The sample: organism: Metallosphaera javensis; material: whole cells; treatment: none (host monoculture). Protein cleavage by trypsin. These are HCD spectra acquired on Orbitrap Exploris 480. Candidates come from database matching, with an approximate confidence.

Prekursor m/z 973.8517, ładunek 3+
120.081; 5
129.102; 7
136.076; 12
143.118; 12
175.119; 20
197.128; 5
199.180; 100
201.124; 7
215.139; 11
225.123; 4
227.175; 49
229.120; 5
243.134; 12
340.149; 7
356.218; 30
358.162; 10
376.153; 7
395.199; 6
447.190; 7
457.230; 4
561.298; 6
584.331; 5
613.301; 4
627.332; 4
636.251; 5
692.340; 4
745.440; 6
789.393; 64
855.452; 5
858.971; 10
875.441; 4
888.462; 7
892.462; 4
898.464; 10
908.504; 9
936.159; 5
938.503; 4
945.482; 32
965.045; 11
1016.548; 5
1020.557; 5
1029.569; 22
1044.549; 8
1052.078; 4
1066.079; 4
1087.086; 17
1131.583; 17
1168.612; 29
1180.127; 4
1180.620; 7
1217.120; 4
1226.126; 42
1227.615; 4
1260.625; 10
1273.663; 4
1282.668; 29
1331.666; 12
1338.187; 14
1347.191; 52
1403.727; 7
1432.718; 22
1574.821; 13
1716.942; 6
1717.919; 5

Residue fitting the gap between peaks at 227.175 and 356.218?
The gap comes to 129.043. The residue that fits is glutamate (E), residue mass 129.043.

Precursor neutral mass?
2918.533 Da = 3 × (m/z − 1.00728).

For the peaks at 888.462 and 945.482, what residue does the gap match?
Observed 57.020, residue mass 57.021, matched to glycine (G).

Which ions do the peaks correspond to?
136.076  Y immonium
175.119  y1
197.128  internal-VP
199.180  a2
201.124  internal-LD-CO
215.139  internal-IE-CO
225.123  internal-IE-H2O
227.175  b2
229.120  internal-LD
243.134  internal-IE
340.149  internal-ELD-H2O
356.218  b3
358.162  internal-ELD
395.199  y7++
457.230  internal-DEIV
561.298  y5
584.331  b5
692.340  y6
789.393  y7
855.452  y23+++
858.971  y16++
888.462  y8
898.464  y24+++
908.504  y17++
936.159  y25+++
938.503  b16++
945.482  y9
965.045  y18++
1016.548  b18++
1020.557  y19-H2O++
1029.569  y19++
1044.549  y10
1066.079  b19++
1087.086  y20++
1131.583  y11
1168.612  y21++
1180.127  b21++
1180.620  b21++ isotope
1217.120  y22-H2O++
1226.126  y22++
1260.625  y12
1273.663  y23-H2O++
1282.668  y23++
1331.666  y13
1338.187  y24-H2O++
1347.191  y24++
1403.727  y25++
1432.718  y14
1574.821  y15
1716.942  y16

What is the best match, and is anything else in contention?
LIELDYDEIVK[Methyl]K[Methyl]TAESVGVPMSVAER 90%